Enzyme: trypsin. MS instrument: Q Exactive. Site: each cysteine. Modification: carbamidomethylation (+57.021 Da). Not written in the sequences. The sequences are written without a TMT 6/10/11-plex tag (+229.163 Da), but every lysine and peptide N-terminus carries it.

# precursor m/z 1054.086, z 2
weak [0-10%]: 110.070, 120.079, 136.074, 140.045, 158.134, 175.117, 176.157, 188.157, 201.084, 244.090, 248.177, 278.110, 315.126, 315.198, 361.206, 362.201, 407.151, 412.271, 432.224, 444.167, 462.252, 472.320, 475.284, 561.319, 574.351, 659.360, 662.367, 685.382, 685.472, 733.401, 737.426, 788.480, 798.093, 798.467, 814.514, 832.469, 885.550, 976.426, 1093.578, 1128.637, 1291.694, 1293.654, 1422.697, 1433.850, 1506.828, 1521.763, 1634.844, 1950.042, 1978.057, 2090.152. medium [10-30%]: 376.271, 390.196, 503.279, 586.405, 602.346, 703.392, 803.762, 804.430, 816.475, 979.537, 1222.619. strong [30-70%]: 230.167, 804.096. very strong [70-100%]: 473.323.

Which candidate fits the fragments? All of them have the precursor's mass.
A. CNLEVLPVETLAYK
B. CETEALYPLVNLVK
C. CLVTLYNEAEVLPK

C, i.e. CLVTLYNEAEVLPK.

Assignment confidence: probable, 90%
Fragment matches: y1 at 376.271; y2 at 473.323; y3 at 586.405; y4 at 685.472; y5 at 814.514; y6 at 885.550; y8 at 1128.637; y9 at 1291.694; b1 at 390.196; b2 at 503.279; b3 at 602.346; b4 at 703.392; b5 at 816.475; b6 at 979.537; b7 at 1093.578; b8 at 1222.619; b9 at 1293.654; b10 at 1422.697; b11 at 1521.763; b12 at 1634.844; b4-18 at 685.382; b5-18 at 798.467; a1 at 362.201; a2 at 475.284; a3 at 574.351; a5 at 788.480; EA internal at 201.084; NE internal at 244.090; YN internal at 278.110; NEA internal at 315.126; YNE internal at 407.151; NEAE internal at 444.167; immonium Y at 136.074; whole tag at 230.167